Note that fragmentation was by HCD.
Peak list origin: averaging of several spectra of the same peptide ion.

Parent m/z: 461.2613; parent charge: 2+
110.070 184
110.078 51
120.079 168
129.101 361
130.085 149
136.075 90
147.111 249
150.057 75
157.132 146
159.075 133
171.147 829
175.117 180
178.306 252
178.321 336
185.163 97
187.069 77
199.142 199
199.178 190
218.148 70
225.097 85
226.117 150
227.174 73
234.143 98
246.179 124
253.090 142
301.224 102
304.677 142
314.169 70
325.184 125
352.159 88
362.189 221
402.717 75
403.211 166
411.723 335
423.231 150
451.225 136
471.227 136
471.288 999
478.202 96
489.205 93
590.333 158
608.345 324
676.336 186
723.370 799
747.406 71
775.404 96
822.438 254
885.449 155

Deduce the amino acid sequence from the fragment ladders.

In neutral form, the 2+ precursor at m/z 461.2613 has a mass of 920.508 Da.

The y ions, taken from the C-terminus, build up from water plus a proton (19.018):
y1 147.111: +128.093 = K
y2 246.179: +99.068 = V
y4 471.288: +225.109 = a mass that would fit P + Q
y5 608.345: +137.057 = H
y6 723.370: +115.025 = D
y7 822.438: +99.068 = V
Remaining mass between the last y ion and MH+: 99.08 = V

b series, read from the N-terminus, starting from a proton (1.007):
b2 199.142: +198.135 = possibly V + V
b3 314.169: +115.027 = D
b4 451.225: +137.056 = H
b6 676.336: +225.111 = a mass that would fit P + Q
b7 775.404: +99.068 = V
Last b ion to MH+ minus water: 128.10 = K

The steps fix VVDH<225.111>VK, where a mass stands for residues that they leave open.

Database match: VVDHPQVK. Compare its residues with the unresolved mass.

The gap of 225.111 is PQ, calculated 225.111.
Peptide mass: 920.508 Da (calculated).

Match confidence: 0.99
Matched peaks: 147.111 -> y1 | 246.179 -> y2 | 471.288 -> y4 | 608.345 -> y5 | 304.677 -> y5++ | 723.370 -> y6 | 362.189 -> y6++ | 822.438 -> y7 | 411.723 -> y7++ | 199.142 -> b2 | 314.169 -> b3 | 451.225 -> b4 | 226.117 -> b4++ | 676.336 -> b6 | 775.404 -> b7 | 129.101 -> y1-H2O | 130.085 -> y1-NH3 | 402.717 -> y7-H2O++ | 403.211 -> y7-NH3++ | 171.147 -> a2 | 423.231 -> a4 | 747.406 -> a7 | 225.097 -> internal DH-CO | 253.090 -> internal DH | 325.184 -> internal PQV | 352.159 -> internal VDH | 478.202 -> internal DHPQ | 110.070 -> H immonium